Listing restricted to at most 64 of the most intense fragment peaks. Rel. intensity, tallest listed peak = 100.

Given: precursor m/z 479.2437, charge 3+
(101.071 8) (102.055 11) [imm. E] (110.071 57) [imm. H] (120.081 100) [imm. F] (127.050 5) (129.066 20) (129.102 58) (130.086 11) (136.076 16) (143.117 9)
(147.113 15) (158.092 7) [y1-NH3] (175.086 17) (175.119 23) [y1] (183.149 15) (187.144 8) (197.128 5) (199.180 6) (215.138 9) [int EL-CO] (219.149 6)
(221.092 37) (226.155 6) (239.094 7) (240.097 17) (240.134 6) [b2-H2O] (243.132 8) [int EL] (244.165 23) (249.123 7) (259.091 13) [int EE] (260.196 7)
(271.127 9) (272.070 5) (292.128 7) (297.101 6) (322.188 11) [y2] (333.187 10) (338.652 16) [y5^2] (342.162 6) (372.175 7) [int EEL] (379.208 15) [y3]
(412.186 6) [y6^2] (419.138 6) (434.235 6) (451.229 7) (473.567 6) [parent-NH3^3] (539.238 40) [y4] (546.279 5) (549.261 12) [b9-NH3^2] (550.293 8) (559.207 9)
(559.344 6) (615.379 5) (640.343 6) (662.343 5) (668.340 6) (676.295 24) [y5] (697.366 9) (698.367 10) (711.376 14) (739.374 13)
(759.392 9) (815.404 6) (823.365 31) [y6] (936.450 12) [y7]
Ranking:
1) KEELIFHC[Carbamidomethyl]GFR [near certain]
Monoisotopic mass: 1434.7078 Da
Share of listed intensity explained: 47%
Taxon: Homo sapiens
Precursor neutral mass: 1434.709 Da

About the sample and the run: Material from Homo sapiens was analysed. The sample: run type: fraction series; strain: HCCLM3; material: cells; health: hepatocellular carcinoma; method: Q Exactive, data-dependent LC-MS/MS. The fragmentation method was HCD.